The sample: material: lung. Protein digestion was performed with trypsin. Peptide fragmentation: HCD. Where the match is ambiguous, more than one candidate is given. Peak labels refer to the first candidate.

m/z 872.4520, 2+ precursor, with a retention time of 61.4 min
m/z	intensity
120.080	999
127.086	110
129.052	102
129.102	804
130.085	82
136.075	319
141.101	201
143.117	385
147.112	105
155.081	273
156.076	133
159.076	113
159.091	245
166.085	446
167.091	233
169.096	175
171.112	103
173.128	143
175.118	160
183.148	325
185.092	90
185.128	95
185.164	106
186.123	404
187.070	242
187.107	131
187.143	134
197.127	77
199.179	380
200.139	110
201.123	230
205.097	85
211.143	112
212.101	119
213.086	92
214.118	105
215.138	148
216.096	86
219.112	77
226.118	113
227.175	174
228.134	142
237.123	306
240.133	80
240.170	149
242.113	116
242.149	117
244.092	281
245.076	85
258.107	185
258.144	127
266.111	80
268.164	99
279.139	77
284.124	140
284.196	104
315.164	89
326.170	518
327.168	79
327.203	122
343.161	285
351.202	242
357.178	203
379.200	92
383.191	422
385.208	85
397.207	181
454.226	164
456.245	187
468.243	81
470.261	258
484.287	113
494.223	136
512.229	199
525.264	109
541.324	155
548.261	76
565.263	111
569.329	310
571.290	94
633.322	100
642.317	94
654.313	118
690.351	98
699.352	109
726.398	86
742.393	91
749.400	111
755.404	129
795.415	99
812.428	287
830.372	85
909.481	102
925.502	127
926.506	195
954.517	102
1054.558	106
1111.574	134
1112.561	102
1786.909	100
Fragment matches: y1 +K 147.112 | y9 1054.558 | y10 +G 1111.574 | b1 +[Carbamidomethyl]-L 171.112 | b2 +A 242.149 | b4 +LD 470.261 | b5 +Y 633.322 | b6 +G 690.351 | y1-H2O 129.102 | y1-NH3 130.085 | y2-H2O 200.139 | y2-NH3 201.123 | a1 143.117 | Imm-F 120.080 | Imm-Y 136.075
Hits:
1. [Carbamidomethyl]-LALDYGIKFMETSAK (low, 40%)
2. other (low, 60%)